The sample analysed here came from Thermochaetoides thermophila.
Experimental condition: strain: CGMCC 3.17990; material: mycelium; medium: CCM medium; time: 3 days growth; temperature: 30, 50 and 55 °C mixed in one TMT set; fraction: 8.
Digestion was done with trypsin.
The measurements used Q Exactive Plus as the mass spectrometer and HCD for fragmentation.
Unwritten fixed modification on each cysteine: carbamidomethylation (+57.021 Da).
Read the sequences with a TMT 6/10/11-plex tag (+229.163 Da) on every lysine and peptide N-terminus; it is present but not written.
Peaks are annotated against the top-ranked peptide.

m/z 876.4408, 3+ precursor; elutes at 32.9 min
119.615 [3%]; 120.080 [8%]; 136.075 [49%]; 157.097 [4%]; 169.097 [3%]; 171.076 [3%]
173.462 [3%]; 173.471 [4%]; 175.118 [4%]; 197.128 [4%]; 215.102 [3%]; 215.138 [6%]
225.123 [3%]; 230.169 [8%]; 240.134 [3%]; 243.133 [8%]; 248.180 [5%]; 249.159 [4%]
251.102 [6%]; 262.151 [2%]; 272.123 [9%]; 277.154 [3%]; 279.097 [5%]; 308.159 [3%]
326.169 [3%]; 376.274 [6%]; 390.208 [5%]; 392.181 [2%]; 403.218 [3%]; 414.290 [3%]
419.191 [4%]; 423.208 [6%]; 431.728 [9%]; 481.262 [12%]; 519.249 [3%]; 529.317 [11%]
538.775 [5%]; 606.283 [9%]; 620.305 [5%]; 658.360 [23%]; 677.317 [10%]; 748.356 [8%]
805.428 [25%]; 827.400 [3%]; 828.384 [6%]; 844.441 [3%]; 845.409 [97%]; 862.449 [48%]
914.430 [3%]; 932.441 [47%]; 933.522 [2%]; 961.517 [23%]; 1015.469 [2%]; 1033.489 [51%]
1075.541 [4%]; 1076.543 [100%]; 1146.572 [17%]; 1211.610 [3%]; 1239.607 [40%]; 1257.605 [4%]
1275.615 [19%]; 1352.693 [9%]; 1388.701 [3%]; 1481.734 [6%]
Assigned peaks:
175.118	y1
262.151	y2
390.208	y3
519.249	y4
606.283	y5
677.317	y6
748.356	y7
845.409	y8
423.208	y8^2+
932.441	y9
1033.489	y10
1146.572	y11
1275.615	y12
1388.701	y13
414.290	b2
529.317	b3
658.360	b4
805.428	b5
862.449	b6
961.517	b7
1076.543	b8
1239.607	b9
1352.693	b10
1481.734	b11
827.400	y8-H2O
828.384	y8-NH3
914.430	y9-H2O
1015.469	y10-H2O
1257.605	y12-H2O
844.441	b6-H2O
933.522	a7
1211.610	a9
157.097	internal GV
169.097	internal PA
197.128	internal LT-H2O
215.102	internal VD
215.138	internal LT
225.123	internal IE-H2O
240.134	internal PAA
243.133	internal IE
249.159	internal YI-CO
251.102	internal DY-CO
272.123	internal GVD
277.154	internal YI
279.097	internal DY
392.181	internal DYI
419.191	internal FGVD
120.080	immonium F
136.075	immonium Y
230.169	tag ion
Matches:
1) ALDEFGVDYIELTSPAASEQSR [high]
Modifications: only the fixed ones | Chemical formula: C112[13C]4H180N27[15N]O41 | Source protein: homocitrate synthase (CTHT_0044760, G0S969) | Precursor neutral mass: 2626.301 Da | Order taken from the database: A1-L2